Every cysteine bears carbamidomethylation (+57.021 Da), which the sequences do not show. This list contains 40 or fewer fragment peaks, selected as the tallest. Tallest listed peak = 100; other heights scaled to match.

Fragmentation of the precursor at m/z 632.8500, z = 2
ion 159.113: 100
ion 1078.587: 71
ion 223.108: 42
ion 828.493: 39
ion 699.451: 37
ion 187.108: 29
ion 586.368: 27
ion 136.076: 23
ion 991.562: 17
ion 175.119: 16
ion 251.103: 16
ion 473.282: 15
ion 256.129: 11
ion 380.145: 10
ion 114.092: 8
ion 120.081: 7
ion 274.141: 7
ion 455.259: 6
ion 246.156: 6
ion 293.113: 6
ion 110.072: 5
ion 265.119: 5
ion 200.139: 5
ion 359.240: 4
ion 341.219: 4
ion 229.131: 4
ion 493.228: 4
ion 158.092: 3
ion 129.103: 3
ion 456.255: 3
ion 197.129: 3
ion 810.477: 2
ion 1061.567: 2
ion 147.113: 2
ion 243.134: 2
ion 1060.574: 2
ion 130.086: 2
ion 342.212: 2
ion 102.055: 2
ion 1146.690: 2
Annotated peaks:
175.119	y1
246.156	y2
359.240	y3
473.282	y4
586.368	y5
699.451	y6
828.493	y7
991.562	y8
1078.587	y9
187.108	b2
274.141	b3
158.092	y1-NH3
229.131	y2-NH3
342.212	y3-NH3
456.255	y4-NH3
810.477	y7-H2O
1060.574	y9-H2O
1061.567	y9-NH3
256.129	b3-H2O
159.113	a2
223.108	internal SY-CO
243.134	internal EL
251.103	internal SY
265.119	internal YE-CO
293.113	internal YE
341.219	internal LLN
380.145	internal SYE
493.228	internal SYEL
102.055	immonium E
136.076	immonium Y
Leading candidate: SVSYELLNIAR [high, 99%]
Mods: none | Monoisotopic mass: 1263.6823 Da | Mass error: +2.5 ppm | Share of listed intensity explained: 92% | From protein: Electron transfer flavoprotein subunit alpha (TPE_1253, S5ZZM0) | Protein positions: 23-33 | Precursor neutral mass: 1263.685 Da

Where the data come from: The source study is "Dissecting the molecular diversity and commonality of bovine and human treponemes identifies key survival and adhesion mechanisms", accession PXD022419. Recorded for this sample: organism: Treponema pedis; material: cell pellet. Digestion of the proteins employed trypsin. The instrument was Q Exactive.